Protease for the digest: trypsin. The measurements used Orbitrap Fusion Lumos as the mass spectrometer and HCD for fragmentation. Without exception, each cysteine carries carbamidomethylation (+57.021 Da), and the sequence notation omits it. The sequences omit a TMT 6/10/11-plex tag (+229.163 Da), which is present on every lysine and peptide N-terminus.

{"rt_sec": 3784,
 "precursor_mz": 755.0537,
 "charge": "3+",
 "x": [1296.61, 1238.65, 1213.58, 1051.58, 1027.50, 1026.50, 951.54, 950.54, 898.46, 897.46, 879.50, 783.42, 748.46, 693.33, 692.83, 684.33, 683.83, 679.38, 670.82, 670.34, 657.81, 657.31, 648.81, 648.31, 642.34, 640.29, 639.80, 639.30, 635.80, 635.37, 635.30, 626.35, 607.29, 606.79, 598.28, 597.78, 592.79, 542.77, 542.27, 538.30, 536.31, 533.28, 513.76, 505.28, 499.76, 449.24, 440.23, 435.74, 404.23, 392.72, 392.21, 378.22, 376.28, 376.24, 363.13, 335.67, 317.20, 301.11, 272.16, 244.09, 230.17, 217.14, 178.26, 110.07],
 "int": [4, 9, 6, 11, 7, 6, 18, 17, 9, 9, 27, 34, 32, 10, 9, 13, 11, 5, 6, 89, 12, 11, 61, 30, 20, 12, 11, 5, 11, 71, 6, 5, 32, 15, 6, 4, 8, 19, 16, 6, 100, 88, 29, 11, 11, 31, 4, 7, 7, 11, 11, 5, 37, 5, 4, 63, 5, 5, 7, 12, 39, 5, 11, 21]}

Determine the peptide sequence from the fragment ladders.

Precursor neutral mass is 2262.139 Da (m/z 755.0537, charge state 3+).

y ions: C-terminus first, starting mass water plus a proton (19.018):
y1 376.28: +357.26 = K(+229.16)
y2 536.31: +160.03 = C(+57.02)
y3 635.37: +99.06 = V
y4 748.46: +113.09 = L/I
y5 879.50: +131.04 = M
y6 950.54: +71.04 = A
y7 1051.58: +101.04 = T
The last y ion falls 1211.57 short of MH+, which corresponds to residues left unassigned

The b ions, taken from the N-terminus, build up from a proton (1.007):
b1 317.20: +316.19 = S with the terminal +229.16
b2 404.23: +87.03 = S
b3 533.28: +129.05 = E
b4 670.34: +137.06 = H
b5 783.42: +113.08 = L/I
b6 897.46: +114.04 = N
b7 1026.50: +129.04 = E

Given the precursor mass, the b ion at 1026.50 and the y ion at 1051.58 break bonds that are 186.07 apart: tentatively W, or A + D, or E + G, order unknown

That gives SSEHLNE[gap 186.07]TAMLVCK; these steps do not settle the rest. Read L as L or I.

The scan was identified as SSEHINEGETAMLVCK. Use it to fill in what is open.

GE weighs 186.064, for the gap of 186.07.
Its calculated mass is 2262.139 Da, and the precursor gives 2262.139.

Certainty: near certain
What each peak is: 110.07 Imm-H, 230.17 tag ion, 244.09 int NE, 301.11 int NEG, 317.20 b_1, 335.67 b_4^2, 376.24 a_2, 376.28 y_1, 392.21 b_5^2, 404.23 b_2, 440.23 b_6-H2O^2, 449.24 b_6^2, 505.28 a_3, 513.76 b_7^2, 533.28 b_3, 536.31 y_2, 542.27 b_8^2, 542.77 b_8^2 isotope, 597.78 b_9-H2O^2, 598.28 b_9-NH3^2, 606.79 b_9^2, 635.37 y_3, 642.34 a_4, 648.31 b_10-H2O^2, 657.31 b_10^2, 657.81 b_10^2 isotope, 670.34 b_4, 692.83 b_11^2, 693.33 b_11^2 isotope, 748.46 y_4, 783.42 b_5, 879.50 y_5, 897.46 b_6, 898.46 b_6 isotope, 950.54 y_6, 951.54 y_6 isotope, 1026.50 b_7, 1027.50 b_7 isotope, 1051.58 y_7